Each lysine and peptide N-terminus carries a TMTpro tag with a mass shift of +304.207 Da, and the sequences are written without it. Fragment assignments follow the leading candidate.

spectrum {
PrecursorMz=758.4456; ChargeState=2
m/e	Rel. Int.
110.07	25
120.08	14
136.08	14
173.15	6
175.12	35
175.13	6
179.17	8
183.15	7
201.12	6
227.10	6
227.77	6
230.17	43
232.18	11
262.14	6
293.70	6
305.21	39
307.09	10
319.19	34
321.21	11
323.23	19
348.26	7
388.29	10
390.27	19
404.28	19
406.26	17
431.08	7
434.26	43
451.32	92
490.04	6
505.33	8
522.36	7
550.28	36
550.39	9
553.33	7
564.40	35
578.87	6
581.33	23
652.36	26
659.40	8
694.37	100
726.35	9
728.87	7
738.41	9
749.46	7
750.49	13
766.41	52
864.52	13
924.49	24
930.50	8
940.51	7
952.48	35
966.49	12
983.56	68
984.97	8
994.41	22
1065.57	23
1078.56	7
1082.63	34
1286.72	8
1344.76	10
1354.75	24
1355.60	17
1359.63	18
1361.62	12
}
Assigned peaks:
imm F 120.08
cleaved tag 305.21
a1 406.26
b1 434.26
y1 451.32
a2 553.33
y2 564.40
b2 581.33
b3 652.36
a4 738.41
y3 750.49
b4 766.41
y4 864.52
a5 924.49
b5 952.48
b6 1065.57
y6 1082.63
First choice: EFANWLK
Certainty: almost certain
Other candidates: none close
Modified residues: only the fixed ones; Monoisotopic mass: 1514.8742 Da; Error: +1.6 ppm; Share of listed intensity explained: 40%; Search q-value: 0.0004; Protein: Urea transporter 1 (Slc14a1, Q8VHL0); Protein positions: 39-45; Observed mass: 1514.877 Da; Residues whose order the peaks leave open: none

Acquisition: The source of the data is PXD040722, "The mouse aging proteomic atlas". Origin (species): Mus musculus. Recorded for this sample: strain: C57BL/6J; genotype: wild type; mixed in run: ages 6, 15, 24 and 30 months. Enzyme used for proteolysis: trypsin. Mass spectrometer used: Orbitrap Fusion Lumos.